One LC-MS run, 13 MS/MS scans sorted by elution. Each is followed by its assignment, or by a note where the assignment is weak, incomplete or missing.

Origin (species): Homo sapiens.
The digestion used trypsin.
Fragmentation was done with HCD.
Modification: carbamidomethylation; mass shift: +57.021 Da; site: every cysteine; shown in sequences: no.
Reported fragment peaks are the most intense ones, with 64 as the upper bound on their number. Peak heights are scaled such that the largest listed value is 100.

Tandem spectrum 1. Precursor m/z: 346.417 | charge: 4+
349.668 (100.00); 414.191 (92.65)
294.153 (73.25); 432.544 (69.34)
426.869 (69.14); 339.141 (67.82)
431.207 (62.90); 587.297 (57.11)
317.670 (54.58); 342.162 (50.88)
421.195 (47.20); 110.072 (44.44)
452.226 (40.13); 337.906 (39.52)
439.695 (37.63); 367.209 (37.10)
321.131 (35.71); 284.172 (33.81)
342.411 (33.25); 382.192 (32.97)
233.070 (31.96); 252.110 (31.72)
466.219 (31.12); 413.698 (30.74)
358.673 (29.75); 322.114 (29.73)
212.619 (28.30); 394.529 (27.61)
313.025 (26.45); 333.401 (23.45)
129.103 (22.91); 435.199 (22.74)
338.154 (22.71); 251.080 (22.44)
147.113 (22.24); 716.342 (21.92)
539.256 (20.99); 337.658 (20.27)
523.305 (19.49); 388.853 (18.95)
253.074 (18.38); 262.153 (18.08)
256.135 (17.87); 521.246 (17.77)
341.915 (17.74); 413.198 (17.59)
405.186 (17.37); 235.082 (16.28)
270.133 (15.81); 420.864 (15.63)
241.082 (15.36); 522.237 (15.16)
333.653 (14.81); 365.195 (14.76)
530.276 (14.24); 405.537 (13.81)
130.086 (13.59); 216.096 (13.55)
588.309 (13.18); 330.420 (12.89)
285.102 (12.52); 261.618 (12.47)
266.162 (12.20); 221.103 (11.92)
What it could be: {"SNHISQEGVM[Oxidation]HK": 0.99}
Calculated monoisotopic mass: 1381.6408 Da; Backbone bonds with an ion: 11 of 11; Residues the ladder does not order: none
Peak assignments: y6-H2O(2+) 349.668 | y7-NH3(2+) 414.191 | y5(2+) 294.153 | y11(3+) 432.544 | b3 339.141 | y3 431.207 | y5 587.297 | prec-NH3(4+) 342.162 | imm. H 110.072 | b4 452.226 | y3-CH4SO 367.209 | b3-H2O 321.131 | y2 284.172 | prec-NH3(4+) isotope 342.411 | int. NH 252.110 | y8(2+) 466.219 | y7-H2O(2+) 413.698 | y6(2+) 358.673 | b3-NH3 322.114 | y10(3+) 394.529 | y1-H2O 129.103 | b4-NH3 435.199 | y1 147.113 | y6 716.342 | b5 539.256 | y5-CH4SO(2+) 262.153 | b5-H2O 521.246 | prec-H2O(4+) 341.915 | y3-H2O 413.198 | b5(2+) 270.133 | int. NHI 365.195 | y4 530.276 | y1-NH3 130.086 | int. SQ 216.096 | prec-CH4SO(4+) 330.420 | int. M[Oxidation]H 285.102 | b5-NH3(2+) 261.618 | y2-H2O 266.162

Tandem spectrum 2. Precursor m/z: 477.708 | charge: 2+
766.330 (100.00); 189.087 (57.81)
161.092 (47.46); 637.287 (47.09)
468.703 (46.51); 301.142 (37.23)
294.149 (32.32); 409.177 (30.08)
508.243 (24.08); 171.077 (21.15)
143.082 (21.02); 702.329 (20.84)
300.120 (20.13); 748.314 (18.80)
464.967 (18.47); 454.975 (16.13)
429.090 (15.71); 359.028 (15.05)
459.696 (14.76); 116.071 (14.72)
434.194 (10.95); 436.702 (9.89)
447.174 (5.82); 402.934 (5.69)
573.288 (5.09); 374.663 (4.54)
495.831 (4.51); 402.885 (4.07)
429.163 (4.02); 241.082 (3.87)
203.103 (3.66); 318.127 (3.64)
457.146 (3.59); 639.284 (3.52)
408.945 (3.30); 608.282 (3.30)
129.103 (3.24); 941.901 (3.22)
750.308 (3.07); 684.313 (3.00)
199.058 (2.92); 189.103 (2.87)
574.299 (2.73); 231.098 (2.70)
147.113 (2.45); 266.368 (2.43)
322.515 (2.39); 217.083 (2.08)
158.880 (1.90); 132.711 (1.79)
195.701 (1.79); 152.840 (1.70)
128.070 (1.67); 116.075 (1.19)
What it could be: {"STEEVDM[Oxidation]K": 0.99}
Calculated monoisotopic mass: 953.4012 Da; Backbone bonds with an ion: 7 of 7; Residues the ladder does not order: none
Peak assignments: y6 766.330 | b2 189.087 | a2 161.092 | y5 637.287 | prec-H2O(2+) 468.703 | y2 294.149 | y3 409.177 | y4 508.243 | b2-H2O 171.077 | y6-CH4SO 702.329 | b3-H2O 300.120 | y6-H2O 748.314 | y7(2+) 434.194 | b4 447.174 | y5-CH4SO 573.288 | y6-H2O(2+) 374.663 | b4-H2O 429.163 | int. TE-CO 203.103 | b3 318.127 | y1-H2O 129.103 | int. TE 231.098 | y1 147.113

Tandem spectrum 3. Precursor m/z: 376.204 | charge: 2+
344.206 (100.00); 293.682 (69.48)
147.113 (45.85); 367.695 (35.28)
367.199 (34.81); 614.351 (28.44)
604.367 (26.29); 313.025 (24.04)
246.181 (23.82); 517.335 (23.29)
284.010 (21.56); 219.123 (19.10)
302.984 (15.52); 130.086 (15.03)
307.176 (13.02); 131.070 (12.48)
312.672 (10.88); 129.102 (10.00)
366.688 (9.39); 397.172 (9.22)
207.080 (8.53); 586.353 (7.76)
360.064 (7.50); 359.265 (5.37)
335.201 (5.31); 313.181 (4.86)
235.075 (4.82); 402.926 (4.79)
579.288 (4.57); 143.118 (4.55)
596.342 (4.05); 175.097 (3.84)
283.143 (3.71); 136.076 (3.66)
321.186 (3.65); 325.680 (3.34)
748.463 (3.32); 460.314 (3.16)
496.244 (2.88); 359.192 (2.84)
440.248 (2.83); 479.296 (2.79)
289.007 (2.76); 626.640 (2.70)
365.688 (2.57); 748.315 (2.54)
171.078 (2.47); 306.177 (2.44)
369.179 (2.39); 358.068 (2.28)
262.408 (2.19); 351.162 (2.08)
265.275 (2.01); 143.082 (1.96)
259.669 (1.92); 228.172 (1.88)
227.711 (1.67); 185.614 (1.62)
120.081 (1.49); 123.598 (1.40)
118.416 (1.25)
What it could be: {"M[Oxidation]SGTIVK": 0.99}
Calculated monoisotopic mass: 750.3946 Da; Backbone bonds with an ion: 6 of 6; Residues the ladder does not order: none
Peak assignments: prec-CH4SO(2+) 344.206 | y6-H2O(2+) 293.682 | y1 147.113 | prec-NH3(2+) 367.695 | prec-H2O(2+) 367.199 | y6 604.367 | y2 246.181 | y5 517.335 | y1-NH3 130.086 | y1-H2O 129.102 | a2 207.080 | y6-H2O 586.353 | y3 359.265 | b2 235.075 | y4 460.314 | int. SGTI 359.192 | b2-CH4SO 171.078 | y2-H2O 228.172

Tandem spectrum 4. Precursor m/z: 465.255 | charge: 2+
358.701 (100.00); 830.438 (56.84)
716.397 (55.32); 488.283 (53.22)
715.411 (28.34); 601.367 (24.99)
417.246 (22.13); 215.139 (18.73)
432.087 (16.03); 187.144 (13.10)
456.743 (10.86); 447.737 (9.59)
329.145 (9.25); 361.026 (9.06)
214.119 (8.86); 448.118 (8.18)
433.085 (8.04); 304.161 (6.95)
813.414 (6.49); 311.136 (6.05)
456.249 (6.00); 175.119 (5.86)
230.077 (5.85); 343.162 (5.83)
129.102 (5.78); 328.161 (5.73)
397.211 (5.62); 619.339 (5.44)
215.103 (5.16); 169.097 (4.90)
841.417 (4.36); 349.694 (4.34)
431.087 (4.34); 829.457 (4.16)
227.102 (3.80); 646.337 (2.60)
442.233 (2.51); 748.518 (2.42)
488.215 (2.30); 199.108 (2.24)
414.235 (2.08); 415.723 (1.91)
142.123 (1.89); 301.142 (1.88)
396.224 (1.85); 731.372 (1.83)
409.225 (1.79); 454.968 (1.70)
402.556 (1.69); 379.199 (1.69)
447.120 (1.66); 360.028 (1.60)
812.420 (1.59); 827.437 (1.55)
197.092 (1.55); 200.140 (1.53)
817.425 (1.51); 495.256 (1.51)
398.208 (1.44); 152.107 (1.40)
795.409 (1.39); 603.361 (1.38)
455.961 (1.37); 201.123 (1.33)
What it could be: {"VNN[Deamidated]LALER": 0.85, "VN[Deamidated]NLALER": 0.10}
Calculated monoisotopic mass: 928.4978 Da; Backbone bonds with an ion: 7 of 7; Residues the ladder does not order: none
Peak assignments for the leading candidate: y6(2+) 358.701 | y7 830.438 | y6 716.397 | y4 488.283 | y5 601.367 | y3 417.246 | prec-NH3(2+) 456.743 | b3 329.145 | b2 214.119 | y2 304.161 | y7-NH3 813.414 | b3-H2O 311.136 | prec-H2O(2+) 456.249 | y1 175.119 | int. NN[Deamidated] 230.077 | int. NN[Deamidated]L 343.162 | y6-H2O(2+) 349.694 | b4 442.233 | a4 414.235 | y7(2+) 415.723 | y7-H2O 812.420 | b2-NH3 197.092 | b5-H2O 495.256

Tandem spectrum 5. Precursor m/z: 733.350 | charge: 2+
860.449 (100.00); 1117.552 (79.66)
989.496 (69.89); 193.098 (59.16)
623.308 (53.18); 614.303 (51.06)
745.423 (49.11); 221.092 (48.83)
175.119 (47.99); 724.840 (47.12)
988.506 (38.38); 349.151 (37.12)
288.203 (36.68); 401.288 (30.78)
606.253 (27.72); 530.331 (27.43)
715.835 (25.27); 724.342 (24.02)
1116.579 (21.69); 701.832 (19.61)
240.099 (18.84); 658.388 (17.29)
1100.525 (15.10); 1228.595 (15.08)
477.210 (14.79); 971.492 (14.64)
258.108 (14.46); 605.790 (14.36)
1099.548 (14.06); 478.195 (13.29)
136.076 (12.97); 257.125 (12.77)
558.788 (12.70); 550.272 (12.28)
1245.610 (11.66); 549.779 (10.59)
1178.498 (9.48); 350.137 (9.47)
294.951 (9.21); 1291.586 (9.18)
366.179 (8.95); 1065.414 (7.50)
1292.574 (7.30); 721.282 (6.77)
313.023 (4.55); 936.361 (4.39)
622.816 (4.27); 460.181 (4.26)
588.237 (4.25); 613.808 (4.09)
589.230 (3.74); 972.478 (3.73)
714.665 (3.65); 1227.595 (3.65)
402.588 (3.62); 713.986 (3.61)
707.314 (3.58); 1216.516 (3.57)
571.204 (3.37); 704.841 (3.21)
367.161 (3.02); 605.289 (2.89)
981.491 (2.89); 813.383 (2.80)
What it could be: {"GYQQQ[Deamidated]DSQELLR": 0.75, "GYQQ[Deamidated]QDSQELLR": 0.20}
Peak assignments for the leading candidate: y7 860.449 | y9 1117.552 | y8 989.496 | a2 193.098 | y10(2+) 623.308 | y10-H2O(2+) 614.303 | y6 745.423 | b2 221.092 | y1 175.119 | prec-NH3(2+) 724.840 | b3 349.151 | y2 288.203 | y3 401.288 | b5 606.253 | y4 530.331 | prec-H2O(2+) 724.342 | y5 658.388 | y9-NH3 1100.525 | b4 477.210 | int. QQ[Deamidated] 258.108 | y9-H2O 1099.548 | imm. Y 136.076 | int. QQ 257.125 | y9-H2O(2+) 550.272 | y10 1245.610 | b10 1178.498 | b11 1291.586 | b9 1065.414 | b6 721.282 | b4-NH3 460.181 | b5-H2O 588.237 | b5-NH3 589.230 | y10-H2O 1227.595 | y11(2+) 704.841

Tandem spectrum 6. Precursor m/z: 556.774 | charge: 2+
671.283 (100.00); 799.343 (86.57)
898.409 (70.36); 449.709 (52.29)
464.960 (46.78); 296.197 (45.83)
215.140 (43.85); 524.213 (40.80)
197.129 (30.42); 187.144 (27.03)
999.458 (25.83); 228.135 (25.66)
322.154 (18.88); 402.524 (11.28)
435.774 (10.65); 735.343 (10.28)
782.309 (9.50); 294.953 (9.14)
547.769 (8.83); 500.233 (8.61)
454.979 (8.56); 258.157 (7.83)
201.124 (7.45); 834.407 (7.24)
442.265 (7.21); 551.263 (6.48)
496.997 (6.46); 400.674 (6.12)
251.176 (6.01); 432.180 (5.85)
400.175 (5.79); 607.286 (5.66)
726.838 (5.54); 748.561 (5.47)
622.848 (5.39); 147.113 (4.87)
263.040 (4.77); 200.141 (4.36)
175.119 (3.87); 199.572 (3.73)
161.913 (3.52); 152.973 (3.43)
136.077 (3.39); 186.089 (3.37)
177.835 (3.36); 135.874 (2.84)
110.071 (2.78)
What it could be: {"ITVQFSDM[Oxidation]R": 0.99}
Calculated monoisotopic mass: 1111.5332 Da; Backbone bonds with an ion: 7 of 8; Residues the ladder does not order: S6-D7
Peak assignments: y5 671.283 | y6 799.343 | y7 898.409 | y7(2+) 449.709 | b3-H2O 296.197 | b2 215.140 | y4 524.213 | b2-H2O 197.129 | a2 187.144 | y8 999.458 | int. VQ 228.135 | y2 322.154 | y6-CH4SO 735.343 | y6-NH3 782.309 | prec-H2O(2+) 547.769 | y8(2+) 500.233 | y2-CH4SO 258.157 | int. TV 201.124 | y7-CH4SO 834.407 | b4 442.265 | y6(2+) 400.175 | y5-CH4SO 607.286 | int. VQ-CO 200.141 | y1 175.119

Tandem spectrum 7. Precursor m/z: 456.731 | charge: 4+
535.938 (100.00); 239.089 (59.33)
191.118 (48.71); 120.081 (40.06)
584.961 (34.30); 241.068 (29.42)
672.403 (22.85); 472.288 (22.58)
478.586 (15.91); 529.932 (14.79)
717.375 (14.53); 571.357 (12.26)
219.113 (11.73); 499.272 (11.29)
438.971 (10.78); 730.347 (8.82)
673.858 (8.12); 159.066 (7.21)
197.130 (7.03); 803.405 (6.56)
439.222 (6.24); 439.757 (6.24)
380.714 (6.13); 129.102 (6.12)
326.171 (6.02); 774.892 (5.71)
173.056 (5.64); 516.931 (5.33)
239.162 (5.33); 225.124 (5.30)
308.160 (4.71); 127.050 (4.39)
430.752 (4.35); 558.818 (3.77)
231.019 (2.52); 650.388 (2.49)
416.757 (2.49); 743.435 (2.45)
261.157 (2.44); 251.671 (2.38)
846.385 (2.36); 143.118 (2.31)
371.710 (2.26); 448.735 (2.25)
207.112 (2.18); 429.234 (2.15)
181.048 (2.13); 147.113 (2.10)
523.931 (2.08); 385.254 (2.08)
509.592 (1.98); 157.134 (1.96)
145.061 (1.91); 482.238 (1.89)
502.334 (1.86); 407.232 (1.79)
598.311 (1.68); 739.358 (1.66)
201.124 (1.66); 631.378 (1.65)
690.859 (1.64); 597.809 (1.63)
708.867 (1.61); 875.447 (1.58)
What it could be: {"AFGN[Deamidated]STEKLDEELKNK": 0.99}
Calculated monoisotopic mass: 1822.8949 Da; Backbone bonds with an ion: 12 of 15; Residues the ladder does not order: T6-E7, K8-L9, L13-K14
Peak assignments: y14(3+) 535.938 | a2 191.118 | imm. F 120.081 | y15(3+) 584.961 | y12(3+) 478.586 | y12(2+) 717.375 | b2 219.113 | y15(4+) 438.971 | y11(2+) 673.858 | y14(2+) 803.405 | y15(4+) isotope 439.222 | y6(2+) 380.714 | y1-H2O 129.102 | y13(2+) 774.892 | int. GN[Deamidated] 173.056 | y13(3+) 516.931 | y9(2+) 558.818 | y2 261.157 | y4(2+) 251.671 | y6-H2O(2+) 371.710 | y1 147.113 | int. GN[Deamidated]-CO 145.061 | y4 502.334 | y5 631.378 | y12-NH3(2+) 708.867 | y7 875.447

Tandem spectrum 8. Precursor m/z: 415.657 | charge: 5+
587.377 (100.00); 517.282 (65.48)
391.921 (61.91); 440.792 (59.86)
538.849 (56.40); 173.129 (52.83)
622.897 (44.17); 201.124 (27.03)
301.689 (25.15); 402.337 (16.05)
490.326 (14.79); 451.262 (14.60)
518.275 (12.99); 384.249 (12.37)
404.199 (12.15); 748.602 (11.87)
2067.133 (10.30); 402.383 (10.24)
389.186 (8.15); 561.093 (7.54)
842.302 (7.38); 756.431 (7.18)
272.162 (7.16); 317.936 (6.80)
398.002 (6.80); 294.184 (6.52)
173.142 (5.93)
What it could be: {"KQM[Oxidation]LISLAPPVLTLHLKR": 0.90}
Calculated monoisotopic mass: 2073.2496 Da; Backbone bonds with an ion: 8 of 17; Residues the ladder does not order: K1-M3, I5-L7, T13-R18
Peak assignments: y10(2+) 587.377 | b4 517.282 | y10(3+) 391.921 | y7(2+) 440.792 | y9(2+) 538.849 | int. IS-CO 173.129 | y11(2+) 622.897 | int. IS 201.124 | y8(2+) 490.326 | b8(2+) 451.262 | y6(2+) 384.249 | b3 404.199 | int. QM[Oxidation]L 389.186 | int. SLA 272.162 | int. PPV 294.184

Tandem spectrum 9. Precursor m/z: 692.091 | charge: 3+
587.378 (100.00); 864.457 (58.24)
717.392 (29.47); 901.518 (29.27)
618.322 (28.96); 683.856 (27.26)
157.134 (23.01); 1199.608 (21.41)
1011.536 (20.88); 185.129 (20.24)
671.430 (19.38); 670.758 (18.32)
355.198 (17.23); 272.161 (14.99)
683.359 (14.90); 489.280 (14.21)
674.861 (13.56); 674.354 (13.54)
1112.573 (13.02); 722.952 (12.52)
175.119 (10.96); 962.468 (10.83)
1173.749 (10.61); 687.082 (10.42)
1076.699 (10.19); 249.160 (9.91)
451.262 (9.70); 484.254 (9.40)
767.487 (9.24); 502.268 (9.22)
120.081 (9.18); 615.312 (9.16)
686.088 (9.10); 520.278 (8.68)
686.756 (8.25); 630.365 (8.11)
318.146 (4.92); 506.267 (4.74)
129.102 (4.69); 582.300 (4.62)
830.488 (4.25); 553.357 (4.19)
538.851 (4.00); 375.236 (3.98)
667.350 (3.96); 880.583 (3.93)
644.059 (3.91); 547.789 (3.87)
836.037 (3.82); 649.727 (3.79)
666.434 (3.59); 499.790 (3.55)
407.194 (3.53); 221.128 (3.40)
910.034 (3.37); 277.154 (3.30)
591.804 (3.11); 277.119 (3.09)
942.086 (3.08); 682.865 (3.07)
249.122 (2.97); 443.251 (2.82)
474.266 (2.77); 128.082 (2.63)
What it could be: {"KQM[Oxidation]LISLAPPVLTLHLKR": 0.99}
Calculated monoisotopic mass: 2073.2496 Da; Backbone bonds with an ion: 10 of 17; Residues the ladder does not order: K1-M3, P10-L12, H15-K17
Peak assignments: y10(2+) 587.378 | b6 717.392 | b8 901.518 | prec-CH4SO(3+) 670.758 | int. SLA 272.161 | y13(2+) 722.952 | y1 175.119 | y10 1173.749 | y9 1076.699 | b8(2+) 451.262 | y6 767.487 | int. QM[Oxidation]LI 502.268 | b2-H2O(2+) 120.081 | prec-H2O(3+) 686.088 | b5 630.365 | b7 830.488 | y4 553.357 | y9(2+) 538.851 | y15(2+) 836.037 | y5 666.434 | b9(2+) 499.790

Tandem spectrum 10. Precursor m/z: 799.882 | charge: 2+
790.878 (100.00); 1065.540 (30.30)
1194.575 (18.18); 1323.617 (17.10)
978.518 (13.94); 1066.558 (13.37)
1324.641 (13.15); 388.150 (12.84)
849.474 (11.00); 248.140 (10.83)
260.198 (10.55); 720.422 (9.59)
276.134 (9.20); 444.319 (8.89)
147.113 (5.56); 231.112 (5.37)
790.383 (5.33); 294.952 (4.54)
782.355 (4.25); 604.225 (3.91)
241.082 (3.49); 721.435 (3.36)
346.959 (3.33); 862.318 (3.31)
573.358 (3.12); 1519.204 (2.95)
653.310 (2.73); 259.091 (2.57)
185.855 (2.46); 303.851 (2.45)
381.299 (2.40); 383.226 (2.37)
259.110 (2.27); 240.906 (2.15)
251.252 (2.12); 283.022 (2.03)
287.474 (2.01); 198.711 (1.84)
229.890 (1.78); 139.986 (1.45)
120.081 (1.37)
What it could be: {"QFEESEEFQ[Deamidated]ALLK": 0.99}
Calculated monoisotopic mass: 1597.7512 Da; Backbone bonds with an ion: 10 of 12; Residues the ladder does not order: Q1-F2, A10-L11
Peak assignments: prec-H2O(2+) 790.878 | y9 1065.540 | y10 1194.575 | y11 1323.617 | y8 978.518 | b3-NH3 388.150 | y7 849.474 | a2 248.140 | y2 260.198 | y6 720.422 | b2 276.134 | y4 444.319 | y1 147.113 | b5-NH3 604.225 | int. EE-H2O 241.082 | b7-NH3 862.318 | y5 573.358 | y11-H2O(2+) 653.310 | int. EE 259.091 | b2-NH3 259.110 | imm. F 120.081

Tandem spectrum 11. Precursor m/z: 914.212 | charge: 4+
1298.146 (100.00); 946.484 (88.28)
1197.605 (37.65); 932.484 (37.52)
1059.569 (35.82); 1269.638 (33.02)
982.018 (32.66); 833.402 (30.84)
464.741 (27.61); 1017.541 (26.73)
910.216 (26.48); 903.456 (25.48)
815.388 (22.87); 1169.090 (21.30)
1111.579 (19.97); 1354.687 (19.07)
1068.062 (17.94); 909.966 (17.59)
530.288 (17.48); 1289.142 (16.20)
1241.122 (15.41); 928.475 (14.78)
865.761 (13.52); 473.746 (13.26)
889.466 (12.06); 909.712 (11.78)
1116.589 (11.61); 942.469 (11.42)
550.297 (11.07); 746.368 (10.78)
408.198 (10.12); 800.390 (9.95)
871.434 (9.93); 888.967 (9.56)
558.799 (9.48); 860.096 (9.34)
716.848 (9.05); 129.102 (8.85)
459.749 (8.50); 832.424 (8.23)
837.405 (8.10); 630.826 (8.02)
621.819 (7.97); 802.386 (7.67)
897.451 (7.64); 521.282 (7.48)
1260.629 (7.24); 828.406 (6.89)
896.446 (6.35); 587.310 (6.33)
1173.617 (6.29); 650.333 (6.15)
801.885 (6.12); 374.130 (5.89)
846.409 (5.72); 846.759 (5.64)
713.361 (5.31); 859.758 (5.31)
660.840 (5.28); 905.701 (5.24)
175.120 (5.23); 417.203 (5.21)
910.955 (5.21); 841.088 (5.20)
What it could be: {"KTETTGGASIIGGSGN[Deamidated]STAVSLETLHQLAASYFIDR": 0.99}
Calculated monoisotopic mass: 3652.8220 Da; Backbone bonds with an ion: 22 of 35; Residues the ladder does not order: K1-A8, E23-L25, H26-L28, F33-D35
Peak assignments: y25(2+) 1298.146 | b10 946.484 | y22(2+) 1197.605 | y16(2+) 932.484 | b11 1059.569 | y24(2+) 1269.638 | y17(2+) 982.018 | b9 833.402 | b10-H2O(2+) 464.741 | y18(2+) 1017.541 | prec-NH3(4+) isotope 910.216 | y26(3+) 903.456 | b9-H2O 815.388 | y21(2+) 1169.090 | y20(2+) 1111.579 | y26(2+) 1354.687 | y19(2+) 1068.062 | prec-NH3(4+) 909.966 | b11(2+) 530.288 | y25-H2O(2+) 1289.142 | y23(2+) 1241.122 | b29(3+) 928.475 | y25(3+) 865.761 | b10(2+) 473.746 | y15(2+) isotope 889.466 | prec-H2O(4+) 909.712 | b12 1116.589 | y8 942.469 | y4 550.297 | b8 746.368 | b9-H2O(2+) 408.198 | y6 800.390 | y7 871.434 | y15(2+) 888.967 | b12(2+) 558.799 | b16(2+) 716.848 | y14(2+) 832.424 | b19-H2O(2+) 837.405 | b14(2+) 630.826 | b14-H2O(2+) 621.819 | b18-H2O(2+) isotope 802.386 | b11-H2O(2+) 521.282 | b13(2+) 587.310 | b13 1173.617 | b15-H2O(2+) 650.333 | b18-H2O(2+) 801.885 | b19(2+) 846.409 | y24(3+) 846.759 | y5 713.361 | y11(2+) 660.840 | y1 175.120 | b9(2+) 417.203

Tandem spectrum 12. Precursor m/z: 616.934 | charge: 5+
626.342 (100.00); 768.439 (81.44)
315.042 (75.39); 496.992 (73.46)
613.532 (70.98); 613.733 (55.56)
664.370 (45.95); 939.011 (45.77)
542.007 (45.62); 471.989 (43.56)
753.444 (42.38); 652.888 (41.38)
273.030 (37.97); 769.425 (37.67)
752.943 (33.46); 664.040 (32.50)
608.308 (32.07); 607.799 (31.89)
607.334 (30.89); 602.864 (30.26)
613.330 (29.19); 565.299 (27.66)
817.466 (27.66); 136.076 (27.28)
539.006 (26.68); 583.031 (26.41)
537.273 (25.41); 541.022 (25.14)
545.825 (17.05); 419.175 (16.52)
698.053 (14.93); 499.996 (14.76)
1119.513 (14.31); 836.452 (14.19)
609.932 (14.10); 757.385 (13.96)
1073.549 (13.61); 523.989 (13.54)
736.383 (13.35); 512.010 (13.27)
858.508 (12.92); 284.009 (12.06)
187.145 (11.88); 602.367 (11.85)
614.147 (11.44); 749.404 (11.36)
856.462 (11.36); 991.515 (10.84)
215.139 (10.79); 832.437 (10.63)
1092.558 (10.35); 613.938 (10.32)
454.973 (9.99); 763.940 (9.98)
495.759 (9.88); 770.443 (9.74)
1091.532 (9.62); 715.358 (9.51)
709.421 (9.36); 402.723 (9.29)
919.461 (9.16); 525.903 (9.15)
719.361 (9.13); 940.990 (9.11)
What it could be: {"YGTHFLLSATLGGEESLTIFVDKQKLGR": 0.90}
Calculated monoisotopic mass: 3079.6342 Da; Backbone bonds with an ion: 13 of 27; Residues the ladder does not order: Y1-L6, G13-E14, F20-R28
Peak assignments: y17(3+) 626.342 | prec-NH3(5+) 613.532 | prec-NH3(5+) isotope 613.733 | y18(3+) isotope 664.370 | y17(2+) 939.011 | y13(2+) isotope 753.444 | y11(2+) 652.888 | y13(2+) 752.943 | y18(3+) 664.040 | y16(3+) 607.334 | prec-H2O(5+) 613.330 | y14(2+) 817.466 | imm. Y 136.076 | b10-H2O(2+) 537.273 | y9(2+) 545.825 | b10-H2O 1073.549 | y10(2+) 602.367 | b7 832.437 | prec-NH3(5+) 2nd isotope 613.938 | b9(2+) 495.759 | b10 1091.532 | b14-H2O(2+) 715.358 | y12(2+) 709.421 | b8 919.461 | b6 719.361

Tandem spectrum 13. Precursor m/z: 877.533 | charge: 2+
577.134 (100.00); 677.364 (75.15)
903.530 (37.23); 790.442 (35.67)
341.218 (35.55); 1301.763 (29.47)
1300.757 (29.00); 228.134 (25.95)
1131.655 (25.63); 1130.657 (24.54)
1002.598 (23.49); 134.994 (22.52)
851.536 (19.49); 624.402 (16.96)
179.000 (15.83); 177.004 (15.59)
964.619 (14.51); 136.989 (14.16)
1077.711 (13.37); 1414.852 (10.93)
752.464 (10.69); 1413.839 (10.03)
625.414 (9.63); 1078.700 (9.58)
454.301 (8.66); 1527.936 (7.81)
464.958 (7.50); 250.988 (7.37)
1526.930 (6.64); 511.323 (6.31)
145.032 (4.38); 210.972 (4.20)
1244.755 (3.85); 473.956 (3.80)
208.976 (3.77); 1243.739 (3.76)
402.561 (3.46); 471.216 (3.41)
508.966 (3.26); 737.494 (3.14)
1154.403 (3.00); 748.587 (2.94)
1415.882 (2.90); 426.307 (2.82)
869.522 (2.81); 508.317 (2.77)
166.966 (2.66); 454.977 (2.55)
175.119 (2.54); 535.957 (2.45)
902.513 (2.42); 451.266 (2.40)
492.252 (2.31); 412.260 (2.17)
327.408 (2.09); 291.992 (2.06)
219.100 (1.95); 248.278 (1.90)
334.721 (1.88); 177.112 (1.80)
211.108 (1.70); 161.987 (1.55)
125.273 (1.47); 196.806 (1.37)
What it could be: {"VQLLGLQVLLPEYLR": 0.99}
Calculated monoisotopic mass: 1753.0502 Da; Backbone bonds with an ion: 11 of 14; Residues the ladder does not order: V1-Q2, P11-E12, Y13-L14
Peak assignments: y5 677.364 | y7 903.530 | y6 790.442 | b3 341.218 | y11 isotope 1301.763 | y11 1300.757 | b2 228.134 | y9 isotope 1131.655 | y9 1130.657 | y8 1002.598 | b8 851.536 | b6 624.402 | b9 964.619 | b10 1077.711 | y12 isotope 1414.852 | b7 752.464 | y12 1413.839 | b4 454.301 | y13 isotope 1527.936 | y13 1526.930 | b5 511.323 | y10 1243.739 | a4 426.307 | y1 175.119 | y3 451.266 | b2-NH3 211.108